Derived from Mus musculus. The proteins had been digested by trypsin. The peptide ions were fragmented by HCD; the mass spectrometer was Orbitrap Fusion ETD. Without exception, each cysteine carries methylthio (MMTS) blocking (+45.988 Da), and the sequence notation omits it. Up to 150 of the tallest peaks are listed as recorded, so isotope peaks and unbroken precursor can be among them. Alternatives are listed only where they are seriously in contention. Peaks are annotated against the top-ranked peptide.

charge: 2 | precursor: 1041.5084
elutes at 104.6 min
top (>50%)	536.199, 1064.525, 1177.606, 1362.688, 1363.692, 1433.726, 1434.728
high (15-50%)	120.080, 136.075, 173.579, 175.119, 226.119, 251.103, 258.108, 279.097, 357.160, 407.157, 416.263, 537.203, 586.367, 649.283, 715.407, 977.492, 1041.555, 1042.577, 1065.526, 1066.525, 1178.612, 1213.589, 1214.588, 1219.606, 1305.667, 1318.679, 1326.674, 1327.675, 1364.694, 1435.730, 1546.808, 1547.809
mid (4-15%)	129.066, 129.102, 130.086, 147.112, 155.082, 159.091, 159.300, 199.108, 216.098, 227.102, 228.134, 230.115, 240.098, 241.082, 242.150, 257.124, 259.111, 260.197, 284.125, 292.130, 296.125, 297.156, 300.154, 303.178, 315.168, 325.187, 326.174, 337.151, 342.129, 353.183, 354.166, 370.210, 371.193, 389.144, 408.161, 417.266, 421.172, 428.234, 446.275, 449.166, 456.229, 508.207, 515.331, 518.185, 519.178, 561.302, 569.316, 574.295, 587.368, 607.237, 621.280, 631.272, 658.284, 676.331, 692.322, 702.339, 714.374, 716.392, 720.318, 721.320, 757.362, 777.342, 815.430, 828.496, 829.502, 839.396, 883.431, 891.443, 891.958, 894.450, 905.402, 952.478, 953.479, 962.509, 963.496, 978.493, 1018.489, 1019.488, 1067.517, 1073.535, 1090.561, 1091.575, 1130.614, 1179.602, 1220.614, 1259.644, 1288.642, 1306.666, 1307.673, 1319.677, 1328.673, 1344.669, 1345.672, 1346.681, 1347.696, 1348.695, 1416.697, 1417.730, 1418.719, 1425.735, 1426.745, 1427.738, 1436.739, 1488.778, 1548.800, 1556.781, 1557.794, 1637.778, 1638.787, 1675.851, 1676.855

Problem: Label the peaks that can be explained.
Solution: 129.066 is internal-AG | 136.075 is imm Y | 175.119 is y1 | 230.115 is internal-QE-CO | 240.098 is internal-QE-H2O | 242.150 is internal-QL | 251.103 is a2 | 257.124 is internal-AGQ | 258.108 is internal-QE | 259.111 is internal-QE isotope | 279.097 is b2 | 292.130 is internal-YQ | 300.154 is internal-EAV | 303.178 is y2 | 353.183 is internal-QEI-H2O | 370.210 is internal-IAGQ | 371.193 is internal-QEI | 389.144 is b3-H2O | 407.157 is b3 | 408.161 is b3 isotope | 416.263 is y3 | 417.266 is y3 isotope | 421.172 is internal-YQE | 508.207 is a4 | 515.331 is y4 | 518.185 is b4-H2O | 536.199 is b4 | 537.203 is b4 isotope | 586.367 is y5 | 587.368 is y5 isotope | 631.272 is b5-H2O | 649.283 is b5 | 692.322 is a6 | 715.407 is y6 | 720.318 is b6 | 721.320 is b6 isotope | 777.342 is b7 | 828.496 is y7 | 829.502 is y7 isotope | 905.402 is b8 | 977.492 is y8 | 978.493 is y8 isotope | 1018.489 is b9 | 1019.488 is b9 isotope | 1064.525 is y9 | 1065.526 is y9 isotope | 1177.606 is y10 | 1178.612 is y10 isotope | 1288.642 is y11-NH3 | 1305.667 is y11 | 1306.666 is y11 isotope | 1307.673 is y11 2nd isotope | 1344.669 is y12-H2O | 1345.672 is y12-NH3 | 1346.681 is y12-NH3 isotope | 1362.688 is y12 | 1363.692 is y12 isotope | 1364.694 is y12 2nd isotope | 1416.697 is y13-NH3 | 1433.726 is y13 | 1434.728 is y13 isotope | 1435.730 is y13 2nd isotope | 1436.739 is y13 3rd isotope | 1546.808 is y14 | 1547.809 is y14 isotope | 1548.800 is y14 2nd isotope | 1675.851 is y15 | 1676.855 is y15 isotope

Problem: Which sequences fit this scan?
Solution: DYQEIAGQLSCLEAVLQR
Conf.: almost certain
Looks chimeric with: ATEPQMVLFNLYDDWLK (2+, m/z 1042.02): 147.112 is y1 | 260.197 is y2 | 446.275 is y3 | 561.302 is y4 | 658.284 is b6 | 676.331 is y5 | 839.396 is y6 | 952.478 is y7 | 1066.525 is y8 | 1213.589 is y9 | 1326.674 is y10 | 1425.735 is y11 | 1556.781 is y12